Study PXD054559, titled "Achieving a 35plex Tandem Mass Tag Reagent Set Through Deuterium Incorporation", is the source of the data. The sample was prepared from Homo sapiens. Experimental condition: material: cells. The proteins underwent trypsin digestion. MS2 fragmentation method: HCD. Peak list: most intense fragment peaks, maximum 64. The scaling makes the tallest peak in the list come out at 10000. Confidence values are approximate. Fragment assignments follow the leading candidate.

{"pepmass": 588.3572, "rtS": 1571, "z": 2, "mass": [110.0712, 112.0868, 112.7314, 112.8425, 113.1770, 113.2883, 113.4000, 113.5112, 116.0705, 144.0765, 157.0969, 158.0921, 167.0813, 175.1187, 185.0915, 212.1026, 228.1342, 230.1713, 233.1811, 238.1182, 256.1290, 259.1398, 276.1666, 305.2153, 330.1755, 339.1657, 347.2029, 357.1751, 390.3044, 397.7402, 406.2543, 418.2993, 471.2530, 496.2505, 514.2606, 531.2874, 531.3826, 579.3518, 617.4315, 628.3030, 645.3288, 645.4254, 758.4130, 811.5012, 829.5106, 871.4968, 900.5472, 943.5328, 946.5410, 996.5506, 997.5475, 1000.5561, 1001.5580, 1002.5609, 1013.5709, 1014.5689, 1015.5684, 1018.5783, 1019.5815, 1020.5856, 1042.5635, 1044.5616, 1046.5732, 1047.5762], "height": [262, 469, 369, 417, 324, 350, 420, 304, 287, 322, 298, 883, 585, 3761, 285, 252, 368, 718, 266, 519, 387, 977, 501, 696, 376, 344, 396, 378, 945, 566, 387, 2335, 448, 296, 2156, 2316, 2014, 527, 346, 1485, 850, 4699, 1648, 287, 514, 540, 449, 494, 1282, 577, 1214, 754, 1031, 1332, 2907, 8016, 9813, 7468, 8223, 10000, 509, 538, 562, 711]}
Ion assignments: 645.4254 = b3, 175.1187 = y1, 418.2993 = b1, 531.2874 = y5, 514.2606 = y5-17, 531.3826 = b2, 758.4130 = y7, 628.3030 = y6-17, 259.1398 = y2-17, 390.3044 = a1, 158.0921 = y1-17, 645.3288 = y6, 305.2153 = tag ion, 579.3518 = precursor-18^2, 238.1182 = PSA-18 internal, 829.5106 = b5, 276.1666 = y2, 112.0868 = immonium R-17, 900.5472 = b6, 347.2029 = y3, 256.1290 = PSA internal, 357.1751 = PSAT internal, 330.1755 = y3-17, 617.4315 = a3, 811.5012 = b5-18
Possible identities:
- (+304.21)-LLNPSATR (0.99)
Molecular formula: C45[13C]7H91N13[15N]2O15; Theoretical neutral mass: 1174.6995 Da; Precursor mass error: +0.3 ppm; Bond coverage: 6 of 7; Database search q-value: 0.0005